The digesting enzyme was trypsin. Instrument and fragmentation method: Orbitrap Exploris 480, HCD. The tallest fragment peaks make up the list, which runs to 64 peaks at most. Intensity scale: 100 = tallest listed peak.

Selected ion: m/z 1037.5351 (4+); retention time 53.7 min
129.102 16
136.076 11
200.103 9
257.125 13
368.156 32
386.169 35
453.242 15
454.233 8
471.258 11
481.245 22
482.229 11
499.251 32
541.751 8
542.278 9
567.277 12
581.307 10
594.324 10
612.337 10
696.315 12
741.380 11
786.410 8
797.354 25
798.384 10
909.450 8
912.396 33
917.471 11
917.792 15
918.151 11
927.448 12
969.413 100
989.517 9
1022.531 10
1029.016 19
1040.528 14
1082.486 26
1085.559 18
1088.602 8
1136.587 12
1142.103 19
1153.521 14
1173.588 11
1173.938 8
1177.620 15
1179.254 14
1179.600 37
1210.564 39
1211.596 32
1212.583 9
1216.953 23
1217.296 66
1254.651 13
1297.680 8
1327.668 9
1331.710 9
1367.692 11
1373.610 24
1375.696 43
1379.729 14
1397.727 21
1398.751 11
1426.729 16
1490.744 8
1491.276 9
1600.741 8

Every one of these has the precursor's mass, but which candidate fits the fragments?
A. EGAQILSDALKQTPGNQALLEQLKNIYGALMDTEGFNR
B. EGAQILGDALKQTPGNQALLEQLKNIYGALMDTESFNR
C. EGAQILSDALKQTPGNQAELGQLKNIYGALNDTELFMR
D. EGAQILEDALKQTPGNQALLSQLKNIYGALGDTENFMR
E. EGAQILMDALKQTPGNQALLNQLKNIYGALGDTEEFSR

D, that is, EGAQILEDALKQTPGNQALLSQLKNIYGALGDTENFMR. Matches (b and y ions) = 14 for A, 6 for B, 6 for C, 29 for D and 9 for E.

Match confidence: 99%
Fragment annotation:
- immonium Y, 136.076
- int(AQ), 200.103
- int(GAQ), 257.125
- b4-18, 368.156
- b4, 386.169
- a5, 471.258
- b5-18, 481.245
- b5-17, 482.229
- b5, 499.251
- y9^2, 541.751
- y4, 567.277
- int(PGNQAL), 581.307
- b6-18, 594.324
- b6, 612.337
- y5, 696.315
- b7, 741.380
- y6, 797.354
- y7, 912.396
- y25^3, 917.471
- b9, 927.448
- y8, 969.413
- b19^2, 989.517
- b29^3, 1022.531
- y18^2, 1029.016
- b10, 1040.528
- y9, 1082.486
- y19^2, 1085.559
- y20^2, 1142.103
- y10, 1153.521
- y21^2, 1177.620
- y32^3, 1179.254
- y11, 1210.564
- y33^3, 1216.953
- y33^3 M+1, 1217.296
- y34^3, 1254.651
- y12, 1373.610
- y25^2, 1375.696
- b13-18, 1379.729
- b13, 1397.727
- y14, 1600.741